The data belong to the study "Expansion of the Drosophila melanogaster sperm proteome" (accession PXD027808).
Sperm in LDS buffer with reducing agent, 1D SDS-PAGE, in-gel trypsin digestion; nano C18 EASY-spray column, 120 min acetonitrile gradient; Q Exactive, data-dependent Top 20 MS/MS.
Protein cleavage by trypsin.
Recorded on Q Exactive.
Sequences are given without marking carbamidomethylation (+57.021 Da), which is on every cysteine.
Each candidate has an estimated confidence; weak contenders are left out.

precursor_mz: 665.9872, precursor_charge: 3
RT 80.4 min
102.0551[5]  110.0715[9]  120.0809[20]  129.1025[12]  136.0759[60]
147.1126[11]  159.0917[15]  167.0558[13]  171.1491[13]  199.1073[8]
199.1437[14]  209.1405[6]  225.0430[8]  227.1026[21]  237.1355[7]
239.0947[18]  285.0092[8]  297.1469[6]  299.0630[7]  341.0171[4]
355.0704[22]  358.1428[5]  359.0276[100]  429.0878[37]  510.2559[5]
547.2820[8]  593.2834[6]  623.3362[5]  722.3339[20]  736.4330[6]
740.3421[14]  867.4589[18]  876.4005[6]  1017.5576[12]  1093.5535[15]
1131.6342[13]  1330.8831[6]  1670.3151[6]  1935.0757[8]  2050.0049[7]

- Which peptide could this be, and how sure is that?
  HVMAATEYPEMLEVFTK (confidence 99%)

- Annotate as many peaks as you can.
  m/z 102.0551: immonium E
m/z 110.0715: immonium H
m/z 120.0809: immonium F
m/z 129.1025: y1-H2O
m/z 136.0759: immonium Y
m/z 147.1126: y1
m/z 209.1405: a2
m/z 237.1355: b2
m/z 297.1469: b6-H2O++
m/z 358.1428: internal PEM
m/z 510.2559: b5
m/z 547.2820: y9++
m/z 593.2834: b6-H2O
m/z 623.3362: y5
m/z 722.3339: b7-H2O
m/z 736.4330: y6
m/z 740.3421: b7
m/z 867.4589: y7
m/z 1093.5535: y9